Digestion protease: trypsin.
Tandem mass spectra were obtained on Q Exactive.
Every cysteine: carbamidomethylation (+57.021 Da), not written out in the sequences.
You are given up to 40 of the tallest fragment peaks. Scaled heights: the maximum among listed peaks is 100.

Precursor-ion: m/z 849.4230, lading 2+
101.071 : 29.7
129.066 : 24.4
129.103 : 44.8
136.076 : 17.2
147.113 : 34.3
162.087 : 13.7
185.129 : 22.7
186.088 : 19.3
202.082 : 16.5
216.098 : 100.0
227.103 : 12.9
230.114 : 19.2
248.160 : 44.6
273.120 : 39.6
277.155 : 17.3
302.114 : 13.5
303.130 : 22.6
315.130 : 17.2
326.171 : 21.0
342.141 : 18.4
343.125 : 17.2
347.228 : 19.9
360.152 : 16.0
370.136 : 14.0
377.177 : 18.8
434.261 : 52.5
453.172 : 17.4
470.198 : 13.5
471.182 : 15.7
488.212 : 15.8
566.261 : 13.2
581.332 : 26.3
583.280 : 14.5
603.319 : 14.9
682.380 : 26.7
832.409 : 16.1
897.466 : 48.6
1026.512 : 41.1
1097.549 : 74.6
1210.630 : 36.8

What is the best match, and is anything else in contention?
1. TNSGQLAESQTFSVTK (0.99)

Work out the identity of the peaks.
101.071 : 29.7 [imm Q]
129.066 : 24.4 [?]
129.103 : 44.8 [y1-H2O]
136.076 : 17.2 [?]
147.113 : 34.3 [y1]
162.087 : 13.7 [?]
185.129 : 22.7 [internal-LA]
186.088 : 19.3 [internal-GQ]
202.082 : 16.5 [internal-NS]
216.098 : 100.0 [b2]
227.103 : 12.9 [?]
230.114 : 19.2 [internal-QT]
248.160 : 44.6 [y2]
273.120 : 39.6 [internal-SGQ]
277.155 : 17.3 [?]
302.114 : 13.5 [?]
303.130 : 22.6 [b3]
315.130 : 17.2 [?]
326.171 : 21.0 [?]
342.141 : 18.4 [b4-H2O]
343.125 : 17.2 [b4-NH3]
347.228 : 19.9 [y3]
360.152 : 16.0 [b4]
370.136 : 14.0 [?]
377.177 : 18.8 [?]
434.261 : 52.5 [y4]
453.172 : 17.4 [?]
470.198 : 13.5 [b5-H2O]
471.182 : 15.7 [b5-NH3]
488.212 : 15.8 [b5]
566.261 : 13.2 [?]
581.332 : 26.3 [y5]
583.280 : 14.5 [b6-H2O]
603.319 : 14.9 [?]
682.380 : 26.7 [y6]
832.409 : 16.1 [?]
897.466 : 48.6 [y8]
1026.512 : 41.1 [y9]
1097.549 : 74.6 [y10]
1210.630 : 36.8 [y11]